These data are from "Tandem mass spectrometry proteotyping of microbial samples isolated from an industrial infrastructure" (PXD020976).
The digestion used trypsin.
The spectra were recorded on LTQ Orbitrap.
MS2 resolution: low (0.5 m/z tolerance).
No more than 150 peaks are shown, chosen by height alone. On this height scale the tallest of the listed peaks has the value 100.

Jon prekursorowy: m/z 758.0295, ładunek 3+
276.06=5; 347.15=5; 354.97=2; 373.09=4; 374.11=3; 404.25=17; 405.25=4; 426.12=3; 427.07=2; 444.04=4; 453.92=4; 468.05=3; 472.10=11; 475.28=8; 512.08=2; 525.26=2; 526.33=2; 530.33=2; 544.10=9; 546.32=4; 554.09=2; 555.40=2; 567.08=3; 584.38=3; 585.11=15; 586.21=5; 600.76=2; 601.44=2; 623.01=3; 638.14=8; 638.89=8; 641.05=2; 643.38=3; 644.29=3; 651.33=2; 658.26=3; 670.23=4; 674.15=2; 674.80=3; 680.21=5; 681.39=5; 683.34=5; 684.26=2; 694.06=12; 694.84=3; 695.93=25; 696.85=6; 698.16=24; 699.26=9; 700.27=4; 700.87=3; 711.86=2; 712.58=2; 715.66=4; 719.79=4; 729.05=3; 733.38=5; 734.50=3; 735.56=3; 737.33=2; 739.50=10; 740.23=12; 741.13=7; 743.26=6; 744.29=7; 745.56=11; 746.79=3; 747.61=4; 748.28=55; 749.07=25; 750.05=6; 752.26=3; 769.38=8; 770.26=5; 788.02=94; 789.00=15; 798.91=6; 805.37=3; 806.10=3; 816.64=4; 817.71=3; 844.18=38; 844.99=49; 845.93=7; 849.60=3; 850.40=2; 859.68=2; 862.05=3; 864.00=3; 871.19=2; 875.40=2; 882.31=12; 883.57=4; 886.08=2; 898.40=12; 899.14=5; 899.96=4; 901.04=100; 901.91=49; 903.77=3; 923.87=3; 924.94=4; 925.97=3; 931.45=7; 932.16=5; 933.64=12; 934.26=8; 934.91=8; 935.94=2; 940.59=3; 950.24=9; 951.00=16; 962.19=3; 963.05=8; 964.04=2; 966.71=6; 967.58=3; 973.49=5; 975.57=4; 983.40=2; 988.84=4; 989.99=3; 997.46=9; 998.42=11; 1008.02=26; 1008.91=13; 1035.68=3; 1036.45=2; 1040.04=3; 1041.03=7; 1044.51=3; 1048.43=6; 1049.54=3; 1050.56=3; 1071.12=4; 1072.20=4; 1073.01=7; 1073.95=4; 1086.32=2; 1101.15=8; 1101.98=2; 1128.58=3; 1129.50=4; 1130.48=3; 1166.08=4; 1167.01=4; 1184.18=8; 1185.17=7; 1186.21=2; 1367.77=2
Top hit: AGEDVLLALDC(+57.02)AASEFYKDGK [near certain]
PTMs: carbamidomethylation on C11
Precursor error: -2.7 ppm
Share of listed intensity explained: 37%
Cleavages seen: 9 of 20
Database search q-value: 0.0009
Interpreted peaks:
- y11²⁺, 638.14
- y12²⁺, 695.93
- y14²⁺, 788.02
- y15²⁺, 844.18
- y16²⁺, 901.04
- y17²⁺, 950.24
- y18²⁺, 1008.02
- b4, 373.09
- b5, 472.10
- b6, 585.11
- b7, 698.16
- b8, 769.38
- b9, 882.31
- b10, 997.46
- b14²⁺, 694.06
- y6-NH3, 740.23
- b6 iso1, 586.21
- b7 iso1, 699.26
- y6-NH3 iso1, 741.13
- b8 iso1, 770.26